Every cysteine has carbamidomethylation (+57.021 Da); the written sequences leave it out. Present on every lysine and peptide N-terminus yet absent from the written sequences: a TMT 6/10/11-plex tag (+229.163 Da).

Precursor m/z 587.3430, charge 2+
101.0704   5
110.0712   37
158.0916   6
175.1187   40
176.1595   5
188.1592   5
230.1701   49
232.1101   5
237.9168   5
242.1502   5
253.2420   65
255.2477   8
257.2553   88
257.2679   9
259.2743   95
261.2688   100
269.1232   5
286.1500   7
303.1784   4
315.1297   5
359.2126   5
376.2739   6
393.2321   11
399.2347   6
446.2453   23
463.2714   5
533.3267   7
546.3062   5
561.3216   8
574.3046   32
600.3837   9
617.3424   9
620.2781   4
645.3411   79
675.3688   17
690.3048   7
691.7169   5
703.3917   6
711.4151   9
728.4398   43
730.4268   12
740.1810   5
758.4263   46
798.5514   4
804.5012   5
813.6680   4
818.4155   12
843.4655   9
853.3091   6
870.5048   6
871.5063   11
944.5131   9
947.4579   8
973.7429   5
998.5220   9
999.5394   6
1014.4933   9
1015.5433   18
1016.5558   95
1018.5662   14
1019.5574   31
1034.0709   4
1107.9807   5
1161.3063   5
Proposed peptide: TDQALLQR
Probability: 99%
Not ruled out: none
Modifications: only the fixed ones | Molecular formula: C47[13C]4H89N14[15N]O16 | Error: -0.2 ppm | Matched intensity: 35% | Bond coverage: 7 of 7 | Protein's organism: Mytilus galloprovincialis | Neutral mass: 1172.671 Da
Interpreted peaks: 175.1187 y1 | 303.1784 y2 | 600.3837 y5 | 728.4398 y6 | 843.4655 y7 | 446.2453 b2 | 574.3046 b3 | 645.3411 b4 | 758.4263 b5 | 871.5063 b6 | 158.0916 y1-17 | 286.1500 y2-17 | 399.2347 y3-17 | 711.4151 y6-17 | 546.3062 a3 | 617.3424 a4 | 730.4268 a5 | 315.1297 int DQA | 101.0704 imm Q | 230.1701 intact tag

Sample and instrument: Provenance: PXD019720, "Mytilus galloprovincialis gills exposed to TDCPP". The sample was taken from Mytilus galloprovincialis. Experimental condition: run type: fraction series; material: gills; mixed conditions: control, solvent control (acetone) and TDCPP 10 µg/L at 7 and 28 days; extract: high pH reversed-phase peptide fraction; fraction: fraction 3. Digestion was done with trypsin. The spectra were recorded on LTQ Orbitrap Elite.